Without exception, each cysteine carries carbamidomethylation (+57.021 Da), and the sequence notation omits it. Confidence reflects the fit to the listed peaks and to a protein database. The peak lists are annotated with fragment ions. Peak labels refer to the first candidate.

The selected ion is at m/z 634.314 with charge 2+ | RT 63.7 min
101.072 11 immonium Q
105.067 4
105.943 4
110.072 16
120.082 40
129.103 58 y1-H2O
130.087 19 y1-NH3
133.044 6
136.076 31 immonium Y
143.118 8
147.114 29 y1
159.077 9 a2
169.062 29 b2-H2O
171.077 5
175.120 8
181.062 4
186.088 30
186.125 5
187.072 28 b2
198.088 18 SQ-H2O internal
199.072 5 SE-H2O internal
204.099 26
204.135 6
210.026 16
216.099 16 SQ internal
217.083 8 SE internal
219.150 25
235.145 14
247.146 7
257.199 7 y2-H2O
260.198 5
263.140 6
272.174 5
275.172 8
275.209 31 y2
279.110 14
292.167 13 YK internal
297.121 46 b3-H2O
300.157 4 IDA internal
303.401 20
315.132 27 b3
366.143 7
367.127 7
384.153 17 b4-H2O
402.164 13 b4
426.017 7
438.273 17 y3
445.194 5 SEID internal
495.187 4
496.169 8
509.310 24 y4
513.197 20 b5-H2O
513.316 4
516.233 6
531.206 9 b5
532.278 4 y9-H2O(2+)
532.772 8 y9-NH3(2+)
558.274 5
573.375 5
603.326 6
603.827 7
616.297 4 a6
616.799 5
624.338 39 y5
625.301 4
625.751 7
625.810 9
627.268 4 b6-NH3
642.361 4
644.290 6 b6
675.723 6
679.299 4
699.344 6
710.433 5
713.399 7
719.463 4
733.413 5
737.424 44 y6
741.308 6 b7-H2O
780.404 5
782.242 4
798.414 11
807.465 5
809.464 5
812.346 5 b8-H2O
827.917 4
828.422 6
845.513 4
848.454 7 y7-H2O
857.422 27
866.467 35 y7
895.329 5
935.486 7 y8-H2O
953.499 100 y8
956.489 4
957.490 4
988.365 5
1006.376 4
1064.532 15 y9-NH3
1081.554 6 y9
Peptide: [Formyl]-ASQSEIDAYKK 90%
PTMs: formylation on the N-terminus
Calculated monoisotopic mass: 1266.6092 Da
Matched intensity: 61%
Backbone bonds with an ion: 9 of 10
Protein: ATP synthase subunit d, mitochondrial (ATPsynD, Q24251)
Location: 96-106
Taxon: Drosophila melanogaster
Stretches of unproven order: A1-S2

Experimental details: The biological material was derived from Drosophila melanogaster. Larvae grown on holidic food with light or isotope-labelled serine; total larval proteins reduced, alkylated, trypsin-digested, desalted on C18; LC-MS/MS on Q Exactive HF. The enzyme used for digestion was trypsin. Acquired with HCD fragmentation.